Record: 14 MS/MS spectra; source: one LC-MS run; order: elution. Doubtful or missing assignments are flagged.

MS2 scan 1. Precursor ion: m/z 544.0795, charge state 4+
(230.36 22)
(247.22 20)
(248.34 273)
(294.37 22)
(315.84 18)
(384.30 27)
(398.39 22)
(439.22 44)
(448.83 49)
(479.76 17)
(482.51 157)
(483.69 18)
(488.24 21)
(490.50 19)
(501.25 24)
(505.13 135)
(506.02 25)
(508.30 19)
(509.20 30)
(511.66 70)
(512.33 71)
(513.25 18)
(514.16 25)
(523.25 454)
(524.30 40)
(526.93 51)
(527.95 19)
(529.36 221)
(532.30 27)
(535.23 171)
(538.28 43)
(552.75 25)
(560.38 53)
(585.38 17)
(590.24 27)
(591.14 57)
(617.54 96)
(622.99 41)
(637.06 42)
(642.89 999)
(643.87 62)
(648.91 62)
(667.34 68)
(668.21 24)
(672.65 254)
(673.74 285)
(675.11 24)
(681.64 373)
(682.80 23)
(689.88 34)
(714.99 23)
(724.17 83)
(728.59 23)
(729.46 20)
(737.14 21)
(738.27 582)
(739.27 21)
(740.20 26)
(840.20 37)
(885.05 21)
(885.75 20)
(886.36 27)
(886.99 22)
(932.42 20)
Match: no peptide assigned

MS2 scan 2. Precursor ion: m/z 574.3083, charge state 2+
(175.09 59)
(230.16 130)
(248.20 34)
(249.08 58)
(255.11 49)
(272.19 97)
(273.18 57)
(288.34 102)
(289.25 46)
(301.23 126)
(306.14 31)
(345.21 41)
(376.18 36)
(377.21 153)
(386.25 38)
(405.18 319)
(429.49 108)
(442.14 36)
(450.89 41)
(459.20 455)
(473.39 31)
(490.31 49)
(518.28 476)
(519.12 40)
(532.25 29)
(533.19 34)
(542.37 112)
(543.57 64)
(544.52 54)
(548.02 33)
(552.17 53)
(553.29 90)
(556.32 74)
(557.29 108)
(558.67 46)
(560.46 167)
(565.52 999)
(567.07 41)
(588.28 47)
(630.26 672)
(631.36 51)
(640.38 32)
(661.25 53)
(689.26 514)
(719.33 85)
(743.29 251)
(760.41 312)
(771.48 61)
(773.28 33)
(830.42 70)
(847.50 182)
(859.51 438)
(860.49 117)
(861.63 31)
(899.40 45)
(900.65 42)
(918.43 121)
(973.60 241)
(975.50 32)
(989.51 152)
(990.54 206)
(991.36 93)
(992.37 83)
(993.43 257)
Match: [+229.1629]-AQMEAVNR [very likely, 95%]
PTMs: a TMT 6/10/11-plex tag on the N-terminus | Formula: C44[13C]4H83N14[15N]O15S | Error: +0.2 ppm | Backbone bonds with an ion: 7 of 7 | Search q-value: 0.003 | Protein match: Regulator of MON1-CCZ1 complex N-terminal domain-containing protein (PAPYR_3464, A0ABQ8UPP9) | Residues whose order the peaks leave open: none
Fragment annotation: y1 175.09, y4 2+ 230.16, y2-NH3 272.19, b1 301.23, b2 429.49, y4 459.20, a3 532.25, b3-H2O 542.37, b3 560.46, precursor-H2O 2+ 565.52, y5 588.28, b4 689.26, y6 719.33, b5-NH3 743.29, b5 760.41, y7-NH3 830.42, y7 847.50, b6 859.51, b6 isotope 860.49, b7 973.60

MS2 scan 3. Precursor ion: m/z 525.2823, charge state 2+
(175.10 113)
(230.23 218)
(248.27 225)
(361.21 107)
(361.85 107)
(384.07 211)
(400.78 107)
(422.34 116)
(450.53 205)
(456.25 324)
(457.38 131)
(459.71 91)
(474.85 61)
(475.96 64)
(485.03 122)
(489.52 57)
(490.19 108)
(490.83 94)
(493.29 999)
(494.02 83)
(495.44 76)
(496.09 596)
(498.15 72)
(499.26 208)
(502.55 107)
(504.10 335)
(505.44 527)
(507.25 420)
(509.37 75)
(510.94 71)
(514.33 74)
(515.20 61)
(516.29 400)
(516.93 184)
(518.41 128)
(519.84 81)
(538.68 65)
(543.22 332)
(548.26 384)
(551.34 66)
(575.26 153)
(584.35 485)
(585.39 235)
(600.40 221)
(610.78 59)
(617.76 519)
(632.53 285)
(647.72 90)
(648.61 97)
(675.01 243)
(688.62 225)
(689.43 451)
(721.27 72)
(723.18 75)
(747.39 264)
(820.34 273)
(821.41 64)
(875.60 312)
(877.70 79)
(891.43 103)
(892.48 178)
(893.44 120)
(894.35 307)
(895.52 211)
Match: no reliable match

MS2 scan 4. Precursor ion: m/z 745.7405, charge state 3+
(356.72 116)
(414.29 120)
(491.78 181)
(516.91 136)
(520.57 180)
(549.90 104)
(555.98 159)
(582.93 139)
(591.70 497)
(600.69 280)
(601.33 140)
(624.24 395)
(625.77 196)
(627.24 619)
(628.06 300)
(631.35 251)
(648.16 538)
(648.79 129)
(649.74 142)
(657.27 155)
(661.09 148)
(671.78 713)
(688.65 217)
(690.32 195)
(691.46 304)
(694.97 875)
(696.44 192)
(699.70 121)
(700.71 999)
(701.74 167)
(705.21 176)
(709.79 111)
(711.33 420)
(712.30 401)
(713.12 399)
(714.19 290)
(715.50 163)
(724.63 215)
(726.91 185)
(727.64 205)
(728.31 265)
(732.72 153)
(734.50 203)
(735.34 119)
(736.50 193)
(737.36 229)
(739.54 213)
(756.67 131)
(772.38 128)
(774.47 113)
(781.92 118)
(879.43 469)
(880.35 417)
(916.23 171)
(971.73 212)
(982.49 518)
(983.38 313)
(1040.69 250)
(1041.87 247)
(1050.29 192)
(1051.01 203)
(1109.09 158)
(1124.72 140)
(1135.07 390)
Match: no peptide assigned

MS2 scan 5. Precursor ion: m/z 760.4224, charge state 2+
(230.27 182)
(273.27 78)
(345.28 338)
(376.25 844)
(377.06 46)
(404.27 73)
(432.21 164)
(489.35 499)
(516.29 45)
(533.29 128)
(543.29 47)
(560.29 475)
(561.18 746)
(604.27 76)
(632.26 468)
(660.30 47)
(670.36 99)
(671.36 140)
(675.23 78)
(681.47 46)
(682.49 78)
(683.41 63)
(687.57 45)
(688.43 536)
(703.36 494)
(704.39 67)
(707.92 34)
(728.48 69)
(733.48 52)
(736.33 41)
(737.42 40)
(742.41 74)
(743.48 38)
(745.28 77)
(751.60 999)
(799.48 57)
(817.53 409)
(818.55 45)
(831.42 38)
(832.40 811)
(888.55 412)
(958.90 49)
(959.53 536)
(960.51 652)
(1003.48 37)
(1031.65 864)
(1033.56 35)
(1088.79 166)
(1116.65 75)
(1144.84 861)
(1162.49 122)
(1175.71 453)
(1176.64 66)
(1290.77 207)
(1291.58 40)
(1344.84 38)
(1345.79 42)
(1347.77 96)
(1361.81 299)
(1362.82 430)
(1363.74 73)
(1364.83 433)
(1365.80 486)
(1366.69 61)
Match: no confident match

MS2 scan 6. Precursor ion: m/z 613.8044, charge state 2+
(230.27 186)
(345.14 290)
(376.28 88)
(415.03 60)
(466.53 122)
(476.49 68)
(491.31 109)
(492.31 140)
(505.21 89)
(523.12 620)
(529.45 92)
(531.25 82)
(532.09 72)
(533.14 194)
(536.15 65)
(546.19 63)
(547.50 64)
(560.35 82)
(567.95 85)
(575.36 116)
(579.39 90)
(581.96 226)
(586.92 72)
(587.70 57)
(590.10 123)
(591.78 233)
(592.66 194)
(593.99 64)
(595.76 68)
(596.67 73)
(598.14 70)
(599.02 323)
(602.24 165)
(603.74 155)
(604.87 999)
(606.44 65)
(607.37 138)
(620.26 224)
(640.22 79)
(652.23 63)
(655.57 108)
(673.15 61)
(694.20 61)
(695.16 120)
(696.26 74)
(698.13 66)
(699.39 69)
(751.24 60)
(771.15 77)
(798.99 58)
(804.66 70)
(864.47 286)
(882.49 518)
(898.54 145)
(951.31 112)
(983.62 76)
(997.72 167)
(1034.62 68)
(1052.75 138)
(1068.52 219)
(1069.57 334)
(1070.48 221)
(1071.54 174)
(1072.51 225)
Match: [+229.1629]-DGMSPFSTR [likely, 80%]
Fragment annotation: b1 or y3-H2O 345.14, y4-H2O 492.31, a3 505.21, b3 533.14, b4-H2O 602.24, precursor-H2O 2+ 604.87, y5 607.37, b4 620.26, b5-H2O 699.39, b6 864.47, y8 882.49, b7 951.31, b8-H2O 1034.62

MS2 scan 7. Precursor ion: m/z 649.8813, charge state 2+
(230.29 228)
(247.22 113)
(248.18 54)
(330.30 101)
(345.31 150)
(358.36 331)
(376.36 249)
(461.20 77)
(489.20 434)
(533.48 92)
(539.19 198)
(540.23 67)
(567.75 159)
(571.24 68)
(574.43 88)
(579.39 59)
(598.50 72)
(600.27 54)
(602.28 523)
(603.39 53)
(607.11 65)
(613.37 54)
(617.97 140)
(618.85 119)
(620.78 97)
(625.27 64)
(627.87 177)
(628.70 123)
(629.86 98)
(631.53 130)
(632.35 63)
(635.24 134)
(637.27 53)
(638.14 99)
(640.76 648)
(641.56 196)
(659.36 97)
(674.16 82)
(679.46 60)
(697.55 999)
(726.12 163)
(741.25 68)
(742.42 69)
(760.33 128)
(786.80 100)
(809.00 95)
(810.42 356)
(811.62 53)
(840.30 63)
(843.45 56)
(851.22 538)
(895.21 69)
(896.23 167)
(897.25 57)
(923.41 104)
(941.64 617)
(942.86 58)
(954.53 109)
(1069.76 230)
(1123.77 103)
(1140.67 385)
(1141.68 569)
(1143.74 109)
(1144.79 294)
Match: [+229.1629]-QMLGTYK[+229.1629] [very likely, 90%]
PTMs: a TMT 6/10/11-plex tag on the N-terminus and a TMT 6/10/11-plex tag on K7 | Formula: C53[13C]8H101N11[15N]2O15S | Error: +0.8 ppm | Backbone bonds with an ion: 6 of 6 | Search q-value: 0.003 | Protein match: Uncharacterized protein (PAPYR_39, A0ABQ8UW90) | Residues whose order the peaks leave open: none
Fragment annotation: a1 330.30, b1 or y1-H2O 358.36, y1 376.36, a2 461.20, b2 489.20, y2 539.19, y2 isotope 540.23, a3 574.43, b3 602.28, b3 isotope 603.39, precursor-H2O 2+ 640.76, b4 659.36, y4-H2O 679.46, y4 697.55, b5-H2O 742.42, b5 760.33, y5 810.42, y5 isotope 811.62, b6 923.41, y6 941.64

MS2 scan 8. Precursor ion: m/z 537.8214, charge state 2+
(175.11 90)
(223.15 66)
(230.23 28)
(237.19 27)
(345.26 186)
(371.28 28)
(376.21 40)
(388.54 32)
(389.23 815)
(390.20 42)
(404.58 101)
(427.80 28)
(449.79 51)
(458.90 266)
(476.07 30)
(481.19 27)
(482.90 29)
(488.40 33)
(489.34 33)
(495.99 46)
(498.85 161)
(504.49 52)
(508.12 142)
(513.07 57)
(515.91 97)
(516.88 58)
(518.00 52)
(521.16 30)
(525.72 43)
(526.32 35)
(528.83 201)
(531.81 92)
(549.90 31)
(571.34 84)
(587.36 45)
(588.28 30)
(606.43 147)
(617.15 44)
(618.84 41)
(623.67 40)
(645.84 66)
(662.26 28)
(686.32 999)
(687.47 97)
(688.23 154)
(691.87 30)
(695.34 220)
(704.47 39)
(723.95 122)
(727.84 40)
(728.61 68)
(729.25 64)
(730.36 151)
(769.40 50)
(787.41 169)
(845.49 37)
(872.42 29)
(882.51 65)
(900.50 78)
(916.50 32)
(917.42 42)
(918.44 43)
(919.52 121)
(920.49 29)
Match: [+229.1629]-DLLDTIR [very likely, 90%]
PTMs: a TMT 6/10/11-plex tag on the N-terminus | Formula: C44[13C]4H84N11[15N]O15 | Error: -0.1 ppm | Backbone bonds with an ion: 5 of 6 | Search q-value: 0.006 | Protein match: Dynein heavy chain 8 (PAPYR_5947, A0ABQ8ULL9) | Residues whose order the peaks leave open: none
Fragment annotation: y1 175.11, b1 345.26, y3-H2O 371.28, y3 389.23, y3 isotope 390.20, precursor-H2O 2+ 528.83, b3 571.34, b4 686.32, b4 isotope 687.47, y6 730.36, b5-H2O 769.40, b5 787.41, b6-H2O 882.51, b6 900.50

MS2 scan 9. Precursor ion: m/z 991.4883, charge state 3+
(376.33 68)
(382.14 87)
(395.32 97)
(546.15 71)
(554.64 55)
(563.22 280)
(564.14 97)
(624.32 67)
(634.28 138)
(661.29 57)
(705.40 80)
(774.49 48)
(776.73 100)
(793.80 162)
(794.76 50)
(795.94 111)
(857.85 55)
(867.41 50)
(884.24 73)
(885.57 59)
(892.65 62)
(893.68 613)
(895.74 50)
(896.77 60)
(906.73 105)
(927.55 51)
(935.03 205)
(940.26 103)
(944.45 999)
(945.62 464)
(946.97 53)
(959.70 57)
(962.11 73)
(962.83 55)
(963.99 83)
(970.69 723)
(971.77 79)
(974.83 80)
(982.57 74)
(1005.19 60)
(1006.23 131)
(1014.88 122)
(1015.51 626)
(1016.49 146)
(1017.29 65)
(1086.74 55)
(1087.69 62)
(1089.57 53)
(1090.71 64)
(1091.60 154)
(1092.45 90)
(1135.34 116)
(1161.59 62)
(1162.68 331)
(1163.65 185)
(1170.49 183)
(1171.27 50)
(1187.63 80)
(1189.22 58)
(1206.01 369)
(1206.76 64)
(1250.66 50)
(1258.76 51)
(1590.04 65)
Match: not identified

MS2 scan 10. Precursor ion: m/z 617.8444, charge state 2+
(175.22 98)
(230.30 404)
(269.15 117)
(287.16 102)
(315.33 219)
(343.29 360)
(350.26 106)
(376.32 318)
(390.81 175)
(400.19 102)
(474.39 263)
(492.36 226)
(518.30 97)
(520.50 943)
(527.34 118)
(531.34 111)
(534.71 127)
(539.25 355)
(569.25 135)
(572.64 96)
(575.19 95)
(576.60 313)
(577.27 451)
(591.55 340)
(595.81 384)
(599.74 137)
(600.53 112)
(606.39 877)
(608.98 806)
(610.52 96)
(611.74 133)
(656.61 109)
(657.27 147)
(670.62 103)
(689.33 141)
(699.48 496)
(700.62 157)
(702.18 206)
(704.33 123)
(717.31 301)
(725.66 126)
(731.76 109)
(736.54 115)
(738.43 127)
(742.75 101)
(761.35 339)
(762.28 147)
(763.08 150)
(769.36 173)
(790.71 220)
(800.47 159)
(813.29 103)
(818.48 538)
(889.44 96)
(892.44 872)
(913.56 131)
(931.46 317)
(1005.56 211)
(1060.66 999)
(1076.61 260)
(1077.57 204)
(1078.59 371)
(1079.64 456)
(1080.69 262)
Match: [+229.1629]-IMGWTIER [near certain, 98%]
PTMs: a TMT 6/10/11-plex tag on the N-terminus | Formula: C53[13C]4H92N13[15N]O14S | Error: -0.0 ppm | Backbone bonds with an ion: 7 of 7 | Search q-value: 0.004 | Protein match: GTP cyclohydrolase 1 type 2 (PAPYR_2829, A0ABQ8UP69) | Residues whose order the peaks leave open: none
Fragment annotation: y1 175.22, y2-NH3 287.16, a1 315.33, b1 343.29, y3-NH3 400.19, b2 474.39, y4 518.30, b3 531.34, precursor-H2O 2+ 608.98, b4-H2O 699.48, b4-H2O isotope 700.62, y5 704.33, b4 717.31, y6 761.35, y6 isotope 762.28, b5-H2O 800.47, b5 818.48, y7 892.44, b6-H2O 913.56, b6 931.46, b7 1060.66

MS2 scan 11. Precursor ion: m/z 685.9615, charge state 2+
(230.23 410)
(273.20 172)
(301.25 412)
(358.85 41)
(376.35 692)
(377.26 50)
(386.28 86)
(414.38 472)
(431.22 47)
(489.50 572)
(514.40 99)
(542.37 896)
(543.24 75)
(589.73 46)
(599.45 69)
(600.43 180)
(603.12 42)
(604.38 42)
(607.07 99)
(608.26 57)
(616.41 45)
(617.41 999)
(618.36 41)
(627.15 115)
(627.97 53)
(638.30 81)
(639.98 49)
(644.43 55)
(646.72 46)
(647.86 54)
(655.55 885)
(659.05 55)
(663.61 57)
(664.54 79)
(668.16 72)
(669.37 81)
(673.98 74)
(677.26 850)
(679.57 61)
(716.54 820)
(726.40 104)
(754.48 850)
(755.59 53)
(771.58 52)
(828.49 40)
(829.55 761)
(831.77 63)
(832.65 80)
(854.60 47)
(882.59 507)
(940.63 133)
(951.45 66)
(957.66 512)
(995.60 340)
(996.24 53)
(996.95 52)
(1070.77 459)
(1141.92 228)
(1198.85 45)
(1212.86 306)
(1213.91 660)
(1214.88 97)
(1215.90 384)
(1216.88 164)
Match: [+229.1629]-ALQLVQLK[+229.1629] [near certain, 98%]
PTMs: a TMT 6/10/11-plex tag on the N-terminus and a TMT 6/10/11-plex tag on K8 | Formula: C58[13C]8H117N13[15N]2O15 | Error: +1.6 ppm | Backbone bonds with an ion: 7 of 7 | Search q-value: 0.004 | Protein match: Cilia- and flagella-associated protein 206 (PAPYR_5537, A0ABQ8UH55) | Residues whose order the peaks leave open: none
Fragment annotation: a1 273.20, b1 301.25, y4 2+ 358.85, y1 376.35, y1 isotope 377.26, a2 386.28, b2 414.38, y2 489.50, a3 514.40, b3 542.37, b3 isotope 543.24, y3-H2O 599.45, y3-NH3 600.43, y3 617.41, y3 isotope 618.36, b4-NH3 638.30, b4 655.55, precursor-H2O 2+ 677.26, y4 716.54, b5 754.48, b5 isotope 755.59, y5 829.55, a6 854.60, b6 882.59, y6-NH3 940.63, y6 957.66, b7 995.60, y7 1070.77

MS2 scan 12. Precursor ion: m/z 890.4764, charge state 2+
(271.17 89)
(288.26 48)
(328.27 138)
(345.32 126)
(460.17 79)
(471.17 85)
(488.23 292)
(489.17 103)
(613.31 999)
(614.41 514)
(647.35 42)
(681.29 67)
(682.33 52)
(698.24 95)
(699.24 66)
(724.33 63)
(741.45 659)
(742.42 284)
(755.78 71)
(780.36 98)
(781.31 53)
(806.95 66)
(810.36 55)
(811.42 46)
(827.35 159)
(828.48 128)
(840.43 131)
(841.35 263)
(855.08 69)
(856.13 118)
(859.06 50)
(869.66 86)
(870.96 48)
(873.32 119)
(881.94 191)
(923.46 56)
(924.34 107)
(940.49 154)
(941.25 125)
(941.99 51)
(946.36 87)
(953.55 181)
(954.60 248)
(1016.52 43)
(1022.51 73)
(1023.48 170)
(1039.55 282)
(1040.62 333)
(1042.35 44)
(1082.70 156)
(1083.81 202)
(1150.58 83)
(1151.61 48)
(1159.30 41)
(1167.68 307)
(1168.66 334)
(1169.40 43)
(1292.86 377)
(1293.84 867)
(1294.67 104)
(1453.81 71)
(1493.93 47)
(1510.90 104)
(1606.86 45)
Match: none found

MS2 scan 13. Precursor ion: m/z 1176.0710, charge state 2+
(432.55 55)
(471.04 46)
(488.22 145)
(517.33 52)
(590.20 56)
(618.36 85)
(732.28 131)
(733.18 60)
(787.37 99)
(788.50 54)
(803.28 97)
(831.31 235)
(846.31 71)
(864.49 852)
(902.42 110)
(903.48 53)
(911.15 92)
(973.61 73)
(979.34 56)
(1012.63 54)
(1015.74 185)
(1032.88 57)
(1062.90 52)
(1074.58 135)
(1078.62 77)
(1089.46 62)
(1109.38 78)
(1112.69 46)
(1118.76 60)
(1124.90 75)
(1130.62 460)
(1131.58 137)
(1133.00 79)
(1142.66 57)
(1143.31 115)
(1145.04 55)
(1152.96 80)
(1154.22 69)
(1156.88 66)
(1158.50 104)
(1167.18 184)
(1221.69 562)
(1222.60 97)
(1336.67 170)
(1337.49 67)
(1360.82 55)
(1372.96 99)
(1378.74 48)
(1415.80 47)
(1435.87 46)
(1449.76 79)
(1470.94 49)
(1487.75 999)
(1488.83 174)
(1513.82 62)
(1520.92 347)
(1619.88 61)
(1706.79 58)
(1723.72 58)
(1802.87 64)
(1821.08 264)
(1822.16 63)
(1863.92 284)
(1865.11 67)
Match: [+42.0106]-MNSRPPIYELEDGGFDLVTR [very likely, 90%]
PTMs: acetylation on the N-terminus | Formula: C103H159N27O34S | Error: +0.5 ppm | Backbone bonds with an ion: 5 of 19 | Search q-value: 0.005 | Protein match: Uncharacterized protein (PAPYR_7973, A0ABQ8UBK2) | Residues whose order the peaks leave open: M1-R4, P5-I7, Y8-E9, L10-D12, G13-D16, L17-R20
Fragment annotation: y4 488.22, y8 864.49, y16 2+ 911.15, a8 973.61, b9-H2O 1112.69, b9 1130.62, b9 isotope 1131.58, precursor-H2O 2+ 1167.18, y11 1221.69, y11 isotope 1222.60, b12 1487.75, b12 isotope 1488.83, y13 1513.82, y16 1821.08, y16 isotope 1822.16, b16 1863.92, b16 isotope 1865.11

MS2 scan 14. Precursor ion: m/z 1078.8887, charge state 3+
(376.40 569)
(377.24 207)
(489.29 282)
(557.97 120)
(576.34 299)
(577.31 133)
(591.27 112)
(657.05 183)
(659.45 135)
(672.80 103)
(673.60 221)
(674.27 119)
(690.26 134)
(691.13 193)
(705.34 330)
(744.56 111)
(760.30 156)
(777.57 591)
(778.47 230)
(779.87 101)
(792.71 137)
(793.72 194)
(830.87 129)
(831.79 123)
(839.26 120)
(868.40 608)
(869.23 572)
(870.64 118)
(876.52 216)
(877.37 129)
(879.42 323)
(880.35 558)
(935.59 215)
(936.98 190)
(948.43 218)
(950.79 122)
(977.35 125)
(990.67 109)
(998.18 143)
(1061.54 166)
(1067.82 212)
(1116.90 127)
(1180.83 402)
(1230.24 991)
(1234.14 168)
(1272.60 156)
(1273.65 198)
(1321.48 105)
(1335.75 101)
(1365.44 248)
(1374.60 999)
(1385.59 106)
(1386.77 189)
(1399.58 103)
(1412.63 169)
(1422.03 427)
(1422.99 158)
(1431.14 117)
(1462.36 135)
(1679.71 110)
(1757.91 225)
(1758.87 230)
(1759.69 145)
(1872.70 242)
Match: [+229.1629]-DFVNYPFC[+57.0215]ITDGVLMEDLVSNSLK[+229.1629] [near certain, 99%]
PTMs: a TMT 6/10/11-plex tag on the N-terminus, carbamidomethylation on C8 and a TMT 6/10/11-plex tag on K24 | Formula: C140[13C]8H230N30[15N]2O44S2 | Error: +1.5 ppm | Backbone bonds with an ion: 11 of 23 | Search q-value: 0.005 | Protein match: Folate receptor-like domain-containing protein (PAPYR_1455, A0ABQ8URP0) | Residues whose order the peaks leave open: D1-V3, P6-C8, T10-V13, L14-L18, S20-N21
Fragment annotation: y1 376.40, y1 isotope 377.24, y2 489.29, y3 576.34, y3 isotope 577.31, b3 591.27, b4 705.34, y5 777.57, y5 isotope 778.47, y12-H2O 2+ 779.87, b5 868.40, b13-H2O 2+ 870.64, y6 876.52, y6 isotope 877.37, b13 2+ 879.42, b6-NH3 948.43, b8 1272.60, b9 1385.59, b13 1757.91, b13 isotope 1758.87

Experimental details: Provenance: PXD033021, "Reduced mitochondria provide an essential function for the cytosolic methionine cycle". Biological source: Paratrimastix pyriformis. Recorded for this sample: material: cells; tmt channels: differential centrifugation subcellular fractions (LOPIT). Enzyme used for proteolysis: trypsin. Fragmentation: CID; instrument: Orbitrap Fusion. Fragment tolerance: 0.5 m/z.